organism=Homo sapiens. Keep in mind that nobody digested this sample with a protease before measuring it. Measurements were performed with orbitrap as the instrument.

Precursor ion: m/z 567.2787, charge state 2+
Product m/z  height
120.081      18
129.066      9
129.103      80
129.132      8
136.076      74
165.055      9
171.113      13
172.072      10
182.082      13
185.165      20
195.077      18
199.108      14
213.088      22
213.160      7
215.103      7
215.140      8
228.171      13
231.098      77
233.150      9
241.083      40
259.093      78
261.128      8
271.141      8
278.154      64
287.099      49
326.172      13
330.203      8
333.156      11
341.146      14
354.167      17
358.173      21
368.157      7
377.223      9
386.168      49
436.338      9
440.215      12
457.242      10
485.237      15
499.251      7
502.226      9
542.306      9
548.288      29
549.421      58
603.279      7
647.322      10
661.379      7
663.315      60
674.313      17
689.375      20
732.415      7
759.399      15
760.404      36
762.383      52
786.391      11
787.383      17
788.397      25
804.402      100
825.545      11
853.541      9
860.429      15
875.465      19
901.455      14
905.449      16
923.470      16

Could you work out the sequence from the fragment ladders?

The precursor is at m/z 567.2787, its charge is 2+, and its neutral mass is 1132.543 Da.

For the y series, read from the C-terminus and start from water plus a proton (19.018):
y2 278.154: +259.136 = a gap that fits K + M (order open)
y3 377.223: +99.069 = V
y5 548.288: +171.065 = a gap that fits G + N (order open)
y6 663.315: +115.027 = D
y7 762.383: +99.068 = V
y8 875.465: +113.082 = L/I
MH+ minus the last y ion: 258.09 = maybe E + E

Sequence with mass gaps: (258.09 Da)LVD(171.065 Da)V(259.136 Da). Leu and Ile weigh the same, so both are written L.

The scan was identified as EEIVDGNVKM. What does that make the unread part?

- EE: calculated 258.085, observed 258.09
- GN: calculated 171.064, observed 171.065
- KM: calculated 259.135, observed 259.136
The peptide's calculated mass is 1132.543 Da.

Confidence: secure, 99%
Assigned peaks: 231.098 a2+, 241.083 b2-H2O+, 259.093 b2+, 261.128 y2-NH3+, 271.141 int. GNV, 278.154 y2+, 287.099 int. DGN, 354.167 b3-H2O+, 377.223 y3+, 386.168 int. VDGN, 548.288 y5+, 663.315 y6+, 762.383 y7+, 875.465 y8+